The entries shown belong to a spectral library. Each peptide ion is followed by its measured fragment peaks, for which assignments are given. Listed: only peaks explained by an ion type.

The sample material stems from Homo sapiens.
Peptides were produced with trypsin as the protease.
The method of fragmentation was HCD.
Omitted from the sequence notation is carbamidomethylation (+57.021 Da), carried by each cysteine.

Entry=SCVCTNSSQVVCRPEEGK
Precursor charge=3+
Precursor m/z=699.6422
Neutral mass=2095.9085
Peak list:
101.071 (4%) <Q immonium>
129.102 (21%) <y1-H2O>
130.086 (5%) <y1-NH3>
147.112 (16%) <y1>
204.134 (13%) <y2>
220.074 (13%) <a2>
232.112 (11%) <int CV-CO>
248.069 (77%) <b2>
260.106 (9%) <int CV>
333.176 (4%) <y3>
347.137 (14%) <b3>
487.736 (4%) <y8 2+>
515.278 (11%) <int VVCR>
688.334 (18%) <y12 2+>
715.373 (4%) <y6>
745.356 (24%) <y13 2+>
786.870 (9%) <y14-H2O 2+>
795.877 (52%) <y14 2+>
858.365 (4%) <y7-NH3>
867.378 (9%) <y15-NH3 2+>
875.395 (14%) <y7>
875.892 (100%) <y15 2+>
925.427 (63%) <y16 2+>
974.469 (20%) <y8>
1005.448 (14%) <y17 2+>
Confidence: firm

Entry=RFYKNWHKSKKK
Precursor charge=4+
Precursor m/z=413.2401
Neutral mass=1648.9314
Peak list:
101.108 (1%) <K immonium>
110.071 (27%) <H immonium>
112.087 (3%) <R-NH3 immonium>
120.081 (4%) <F immonium>
129.102 (100%) <y1-H2O>
130.086 (8%) <y1-NH3>
136.075 (10%) <Y immonium>
147.113 (13%) <y1>
159.091 (3%) <W immonium>
257.197 (4%) <y2-H2O>
275.207 (6%) <y2>
276.182 (3%) <a2>
304.176 (8%) <b2>
344.229 (3%) <int KSK>
346.679 (3%) <b5-NH3 2+>
355.193 (1%) <b5 2+>
387.541 (2%) <b8 3+>
439.244 (10%) <a3>
467.238 (8%) <b3>
472.324 (1%) <y4-H2O>
490.335 (4%) <y4>
501.948 (1%) <b11 3+>
516.760 (4%) <b7 2+>
595.334 (3%) <b4>
618.429 (3%) <y5>
Confidence: firm

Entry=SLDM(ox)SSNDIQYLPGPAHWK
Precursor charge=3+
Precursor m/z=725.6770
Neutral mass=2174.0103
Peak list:
129.102 (12%) <y1-H2O>
130.086 (5%) <y1-NH3>
136.076 (50%) <Y immonium>
147.113 (12%) <y1>
155.081 (6%) <int PG>
173.128 (52%) <a2>
201.123 (33%) <b2>
263.070 (8%) <int DM(ox)>
292.129 (4%) <int QY>
316.150 (11%) <b3>
324.145 (8%) <int HW>
333.191 (8%) <y2>
396.711 (15%) <y7 2+>
404.140 (7%) <int SSND>
460.230 (32%) <int PGPAH>
463.183 (6%) <b4>
470.250 (15%) <y3>
638.339 (14%) <y5>
646.308 (17%) <int PGPAHW>
695.362 (17%) <y6>
792.415 (100%) <y7>
866.319 (23%) <b8>
905.499 (11%) <y8>
979.405 (6%) <b9>
1068.564 (8%) <y9>
1179.593 (5%) <y10-NH3>
Confidence: firm